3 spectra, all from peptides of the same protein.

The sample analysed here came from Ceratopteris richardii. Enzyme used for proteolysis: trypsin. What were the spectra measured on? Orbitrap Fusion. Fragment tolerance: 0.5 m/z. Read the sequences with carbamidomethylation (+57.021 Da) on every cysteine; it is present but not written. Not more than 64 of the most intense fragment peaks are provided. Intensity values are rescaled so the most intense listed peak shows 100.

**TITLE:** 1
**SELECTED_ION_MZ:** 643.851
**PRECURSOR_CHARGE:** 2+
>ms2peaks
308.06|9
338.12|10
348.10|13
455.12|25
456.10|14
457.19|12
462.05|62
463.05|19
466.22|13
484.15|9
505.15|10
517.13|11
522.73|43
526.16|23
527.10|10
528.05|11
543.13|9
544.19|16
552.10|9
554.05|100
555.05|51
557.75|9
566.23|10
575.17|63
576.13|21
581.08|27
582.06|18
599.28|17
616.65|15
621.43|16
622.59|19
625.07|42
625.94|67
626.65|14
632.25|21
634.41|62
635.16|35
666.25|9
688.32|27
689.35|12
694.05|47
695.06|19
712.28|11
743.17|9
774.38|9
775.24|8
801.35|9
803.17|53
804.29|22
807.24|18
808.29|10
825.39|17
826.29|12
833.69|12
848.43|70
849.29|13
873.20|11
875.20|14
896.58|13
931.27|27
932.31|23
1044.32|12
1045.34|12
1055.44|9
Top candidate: ELLQDIINNSK
Match confidence: 0.99
Assignments:
338.12: b3-H2O
348.10: y3
462.05: y4
463.05: y4 isotope
466.22: b4-H2O or y8++
484.15: b4
522.73: y9++
575.17: y5
576.13: y5 isotope
581.08: b5-H2O
599.28: b5
634.41: parent-H2O++
688.32: y6
689.35: y6 isotope
712.28: b6
803.17: y7
804.29: y7 isotope
807.24: b7-H2O
825.39: b7
931.27: y8
1044.32: y9

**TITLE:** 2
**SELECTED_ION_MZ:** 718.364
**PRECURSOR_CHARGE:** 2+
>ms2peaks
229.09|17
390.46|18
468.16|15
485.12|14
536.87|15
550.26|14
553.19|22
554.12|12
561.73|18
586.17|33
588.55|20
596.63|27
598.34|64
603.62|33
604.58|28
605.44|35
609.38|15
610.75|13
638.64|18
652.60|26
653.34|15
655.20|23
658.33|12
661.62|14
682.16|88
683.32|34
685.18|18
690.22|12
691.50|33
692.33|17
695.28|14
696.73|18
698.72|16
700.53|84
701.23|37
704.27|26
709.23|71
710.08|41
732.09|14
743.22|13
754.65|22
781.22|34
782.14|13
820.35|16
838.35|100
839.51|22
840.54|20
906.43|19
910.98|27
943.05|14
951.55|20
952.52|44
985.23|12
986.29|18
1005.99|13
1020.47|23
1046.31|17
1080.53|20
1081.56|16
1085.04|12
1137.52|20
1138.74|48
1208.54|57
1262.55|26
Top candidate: NLAGEIGVEYQSR
Match confidence: 0.99
Assignments:
468.16: b5-NH3
485.12: b5
553.19: y4
598.34: b6
655.20: b7
661.62: y12++
682.16: y5
683.32: y5 isotope
709.23: parent-H2O++
781.22: y6
782.14: y6 isotope
820.35: y7-H2O
838.35: y7
839.51: y7 isotope
951.55: y8
1046.31: b10
1080.53: y9
1081.56: y9 isotope
1137.52: y10
1208.54: y11

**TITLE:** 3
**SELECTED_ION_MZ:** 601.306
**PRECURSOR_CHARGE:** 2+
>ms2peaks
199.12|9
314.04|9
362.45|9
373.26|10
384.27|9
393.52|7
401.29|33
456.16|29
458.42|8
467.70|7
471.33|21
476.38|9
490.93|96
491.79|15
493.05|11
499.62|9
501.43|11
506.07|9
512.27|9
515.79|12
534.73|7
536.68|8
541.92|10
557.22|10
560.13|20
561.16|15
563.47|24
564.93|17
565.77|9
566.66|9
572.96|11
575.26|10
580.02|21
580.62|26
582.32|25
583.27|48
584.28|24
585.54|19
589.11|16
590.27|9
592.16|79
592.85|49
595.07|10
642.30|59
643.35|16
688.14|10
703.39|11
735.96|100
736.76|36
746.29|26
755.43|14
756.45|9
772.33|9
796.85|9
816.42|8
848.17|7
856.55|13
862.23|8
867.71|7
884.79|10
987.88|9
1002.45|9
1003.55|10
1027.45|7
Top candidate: SETELGEPLAR
Match confidence: 0.99
Assignments:
199.12: b2-H2O
456.16: y4
560.13: b5
592.16: parent-H2O++
642.30: y6
643.35: y6 isotope
746.29: b7
755.43: y7
756.45: y7 isotope
1027.45: b10

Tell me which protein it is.
RPN1 N-terminal domain-containing protein (KP509_33G015600, A0A8T2QNJ7).

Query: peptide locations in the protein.
NLAGEIGVEYQSR (154-166), ELLQDIINNSK (312-322), SETELGEPLAR (556-566).

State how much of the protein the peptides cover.
Coverage 6% (35/597 residues).